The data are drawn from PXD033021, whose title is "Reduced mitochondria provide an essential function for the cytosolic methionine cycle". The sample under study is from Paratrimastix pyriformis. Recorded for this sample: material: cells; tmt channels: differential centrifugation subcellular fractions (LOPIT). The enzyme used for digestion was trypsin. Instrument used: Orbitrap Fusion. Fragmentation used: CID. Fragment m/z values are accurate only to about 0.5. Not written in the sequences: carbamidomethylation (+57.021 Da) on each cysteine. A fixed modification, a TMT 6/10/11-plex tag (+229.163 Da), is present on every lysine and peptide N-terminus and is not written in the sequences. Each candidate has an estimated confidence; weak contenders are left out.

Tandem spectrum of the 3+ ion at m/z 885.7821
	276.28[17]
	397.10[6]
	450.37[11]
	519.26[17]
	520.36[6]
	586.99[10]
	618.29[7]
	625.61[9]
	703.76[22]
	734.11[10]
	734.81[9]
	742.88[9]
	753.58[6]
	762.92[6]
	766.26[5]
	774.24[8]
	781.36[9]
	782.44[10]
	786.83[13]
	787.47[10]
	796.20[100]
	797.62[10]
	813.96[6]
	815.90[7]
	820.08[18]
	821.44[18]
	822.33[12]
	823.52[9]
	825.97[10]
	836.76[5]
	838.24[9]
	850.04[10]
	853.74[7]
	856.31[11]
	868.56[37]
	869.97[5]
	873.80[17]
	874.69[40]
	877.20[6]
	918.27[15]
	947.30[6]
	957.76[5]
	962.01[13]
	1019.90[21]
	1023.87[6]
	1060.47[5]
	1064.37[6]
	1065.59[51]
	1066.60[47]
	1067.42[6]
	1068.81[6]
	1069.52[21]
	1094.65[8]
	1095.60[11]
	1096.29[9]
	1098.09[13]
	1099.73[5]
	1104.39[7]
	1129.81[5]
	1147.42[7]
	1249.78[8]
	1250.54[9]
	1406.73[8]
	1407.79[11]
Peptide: DEIFSPFPSPSQFSEIVGWTR
Estimated confidence: firm
Modified residues: only the fixed ones
Elemental formula: C121[13C]4H180N27[15N]O36
Calculated mass: 2654.3220 Da
Mass error: +0.9 ppm
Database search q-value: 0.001
Taxon: Paratrimastix pyriformis
Observed mass: 2654.324 Da
Fragment assignments:
| m/z | ion |
|---|---|
| 276.28 | y2 |
| 519.26 | y4 |
| 618.29 | y5 |
| 947.30 | y8 |
| 1094.65 | y9 |
| 1406.73 | y12 |
| 703.76 | y12²⁺ |
| 796.20 | y14²⁺ |
| 821.44 | b5 |
| 1065.59 | b7 |
| 1249.78 | b9 |
| 781.36 | b12²⁺ |
| 1019.90 | b16²⁺ |
| 1069.52 | b17²⁺ |
| 918.27 | y16²⁺ or b6 |
| 520.36 | y4 isotope |
| 822.33 | b5 isotope |